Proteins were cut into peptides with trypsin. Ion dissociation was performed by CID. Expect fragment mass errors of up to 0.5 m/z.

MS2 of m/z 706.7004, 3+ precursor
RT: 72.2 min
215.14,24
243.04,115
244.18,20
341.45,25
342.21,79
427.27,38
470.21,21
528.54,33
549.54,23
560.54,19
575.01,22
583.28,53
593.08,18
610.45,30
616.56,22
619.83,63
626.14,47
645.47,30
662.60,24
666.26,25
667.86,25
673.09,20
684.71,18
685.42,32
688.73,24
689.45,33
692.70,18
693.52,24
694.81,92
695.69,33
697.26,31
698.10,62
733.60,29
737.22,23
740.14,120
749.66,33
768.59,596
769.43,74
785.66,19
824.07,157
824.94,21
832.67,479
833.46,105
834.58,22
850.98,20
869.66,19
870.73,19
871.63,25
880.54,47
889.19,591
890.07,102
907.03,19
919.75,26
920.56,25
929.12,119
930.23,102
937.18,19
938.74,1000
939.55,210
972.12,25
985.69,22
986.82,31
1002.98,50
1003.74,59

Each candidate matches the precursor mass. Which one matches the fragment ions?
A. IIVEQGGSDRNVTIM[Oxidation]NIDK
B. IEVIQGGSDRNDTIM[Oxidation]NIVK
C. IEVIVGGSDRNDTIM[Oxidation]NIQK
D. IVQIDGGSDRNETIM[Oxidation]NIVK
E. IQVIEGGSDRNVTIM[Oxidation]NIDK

Option B.

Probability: 0.99
Explained peaks:
215.14	a2
243.04	b2
583.28	b5
610.45	y10^2+
667.86	y11^2+
693.52	b13^2+
697.26	b7
740.14	y13^2+
768.59	y14^2+
832.67	y15^2+
889.19	y16^2+
938.74	y17^2+
1002.98	y18^2+